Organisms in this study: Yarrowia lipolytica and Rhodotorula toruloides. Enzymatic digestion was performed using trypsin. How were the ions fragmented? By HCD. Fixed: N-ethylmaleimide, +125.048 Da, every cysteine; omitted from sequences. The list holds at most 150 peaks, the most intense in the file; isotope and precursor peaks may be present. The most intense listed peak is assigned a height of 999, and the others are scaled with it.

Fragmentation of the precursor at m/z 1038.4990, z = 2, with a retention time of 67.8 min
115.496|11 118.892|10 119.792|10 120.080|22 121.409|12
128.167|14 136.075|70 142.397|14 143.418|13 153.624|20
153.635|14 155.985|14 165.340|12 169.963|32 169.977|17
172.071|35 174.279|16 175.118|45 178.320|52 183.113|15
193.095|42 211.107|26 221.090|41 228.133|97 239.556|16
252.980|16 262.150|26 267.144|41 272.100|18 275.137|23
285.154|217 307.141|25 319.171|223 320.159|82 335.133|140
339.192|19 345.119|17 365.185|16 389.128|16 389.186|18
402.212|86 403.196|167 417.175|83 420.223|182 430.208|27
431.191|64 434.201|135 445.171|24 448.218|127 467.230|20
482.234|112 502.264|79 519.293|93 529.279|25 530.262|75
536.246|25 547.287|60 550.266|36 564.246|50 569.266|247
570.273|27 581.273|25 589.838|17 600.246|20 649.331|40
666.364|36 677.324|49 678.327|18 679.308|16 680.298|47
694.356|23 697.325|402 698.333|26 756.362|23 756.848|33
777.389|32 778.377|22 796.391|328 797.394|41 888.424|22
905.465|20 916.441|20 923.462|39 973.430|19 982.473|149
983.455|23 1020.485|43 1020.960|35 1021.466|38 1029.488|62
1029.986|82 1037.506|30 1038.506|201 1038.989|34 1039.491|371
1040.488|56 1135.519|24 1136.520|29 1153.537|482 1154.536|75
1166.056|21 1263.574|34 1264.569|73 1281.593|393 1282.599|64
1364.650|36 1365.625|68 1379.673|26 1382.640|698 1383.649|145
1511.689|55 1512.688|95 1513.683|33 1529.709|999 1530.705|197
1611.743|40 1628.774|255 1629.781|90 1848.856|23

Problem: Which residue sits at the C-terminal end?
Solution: R = arginine.

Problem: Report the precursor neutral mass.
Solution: First m/z − 1.00728, then × 2: 2074.983 Da.

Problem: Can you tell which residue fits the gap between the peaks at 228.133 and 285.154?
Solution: For a gap of 57.021, the match is glycine (G), with residue mass 57.021.

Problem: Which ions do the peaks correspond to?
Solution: y1+ +R = 175.12 | y2+ +S = 262.15 | y3+ +G = 319.17 | y4+ +Y = 482.23 | y5+ +S = 569.27 | y6+ +Q = 697.33 | y7+ +V = 796.39 | y8+ +W = 982.47 | y10+ +NG = 1153.54 | y11+ +Q = 1281.59 | y12+ +T = 1382.64 | y13+ +F = 1529.71 | y14+ +V = 1628.77 | y16+ +GY = 1848.86 | b2+ +LN = 228.13 | b3+ +G = 285.15 | b4+ +Y = 448.22 | b5+ +V = 547.29 | b6+ +F = 694.36 | b8+ +TQ = 923.46 | b12+ = 1379.67 | y6-H2O+ = 679.31 | y6-NH3+ = 680.30 | y10-H2O+ = 1135.52 | y10-NH3+ = 1136.52 | y11-NH3+ = 1264.57 | y12-NH3+ = 1365.63 | y13-H2O+ = 1511.69 | y13-NH3+ = 1512.69 | y13-NH3++ = 756.85 | y14-NH3+ = 1611.74 | b2-NH3+ = 211.11 | b3-H2O+ = 267.14 | b4-H2O+ = 430.21 | b4-NH3+ = 431.19 | b5-H2O+ = 529.28 | b5-NH3+ = 530.26 | b6-NH3+ = 677.32 | b7-H2O+ = 777.39 | b7-NH3+ = 778.38 | b9-NH3+ = 1020.49 | b11-NH3+ = 1263.57 | a4+ = 420.22 | a5+ = 519.29 | precursor-H2O++ = 1029.49 | int. NG = 172.07 | int. GY-CO = 193.10 | int. GY = 221.09 | int. GYV = 320.16 | int. NGY = 335.13 | int. NGYV = 434.20 | int. GYVF = 467.23 | Imm-F = 120.08 | Imm-Y = 136.08 | y5+ M+1 = 570.27 | b6-NH3+ M+1 = 678.33 | y6+ M+1 = 698.33 | y7+ M+1 = 797.39 | precursor-H2O++ M+1 = 1029.99 | y10+ M+1 = 1154.54 | y11+ M+1 = 1282.60 | y12+ M+1 = 1383.65 | y13-NH3+ M+1 = 1513.68 | y13+ M+1 = 1530.71 | y14+ M+1 = 1629.78

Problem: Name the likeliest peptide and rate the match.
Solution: LNGYVFTQNGWVQSYGSR, 98%

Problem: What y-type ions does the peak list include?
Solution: y1, y2, y3, y4, y5, y6, y7, y8, y10, y11, y12, y13, y14 and y16.